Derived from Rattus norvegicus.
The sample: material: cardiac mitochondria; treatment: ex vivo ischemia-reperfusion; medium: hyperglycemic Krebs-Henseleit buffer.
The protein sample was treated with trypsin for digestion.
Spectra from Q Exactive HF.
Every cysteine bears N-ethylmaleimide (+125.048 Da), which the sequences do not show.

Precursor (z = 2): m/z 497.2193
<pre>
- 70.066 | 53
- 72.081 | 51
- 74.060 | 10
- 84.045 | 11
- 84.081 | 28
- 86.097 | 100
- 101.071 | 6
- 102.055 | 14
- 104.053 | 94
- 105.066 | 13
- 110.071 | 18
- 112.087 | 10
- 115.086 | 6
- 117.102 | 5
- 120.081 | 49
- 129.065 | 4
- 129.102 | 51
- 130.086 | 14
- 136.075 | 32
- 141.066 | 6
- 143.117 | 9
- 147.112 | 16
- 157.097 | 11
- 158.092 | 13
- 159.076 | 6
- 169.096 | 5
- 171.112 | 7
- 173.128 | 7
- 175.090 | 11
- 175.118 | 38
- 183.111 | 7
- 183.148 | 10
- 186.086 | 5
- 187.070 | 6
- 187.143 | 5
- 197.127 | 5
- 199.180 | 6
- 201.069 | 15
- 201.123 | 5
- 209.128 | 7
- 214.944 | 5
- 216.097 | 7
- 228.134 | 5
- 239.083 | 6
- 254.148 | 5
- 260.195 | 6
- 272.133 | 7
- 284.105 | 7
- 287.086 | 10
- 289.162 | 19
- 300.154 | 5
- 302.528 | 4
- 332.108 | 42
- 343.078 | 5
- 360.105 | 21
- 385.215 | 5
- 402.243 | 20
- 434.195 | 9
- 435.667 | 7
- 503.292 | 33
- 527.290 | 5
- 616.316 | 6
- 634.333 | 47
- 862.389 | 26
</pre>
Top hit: MCMTLGGR (prob. 0.99)
Mods: only the fixed ones
Precursor mass error: -0.1 ppm
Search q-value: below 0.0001
From protein: AFG3 like matrix AAA peptidase subunit 2 (Afg3l2, F1LN92)
Neutral mass: 992.424 Da
Peak identities:
T immonium	74.060
L/I immonium	86.097
M immonium	104.053
R-NH3 immonium	112.087
internal-LG-CO	143.117
y1-NH3	158.092
internal-LG	171.112
y1	175.118
internal-LGG	228.134
y3-NH3	272.133
y3	289.162
a2	332.108
b2	360.105
y4-NH3	385.215
y4	402.243
y5	503.292
y6-H2O	616.316
y6	634.333
y7	862.389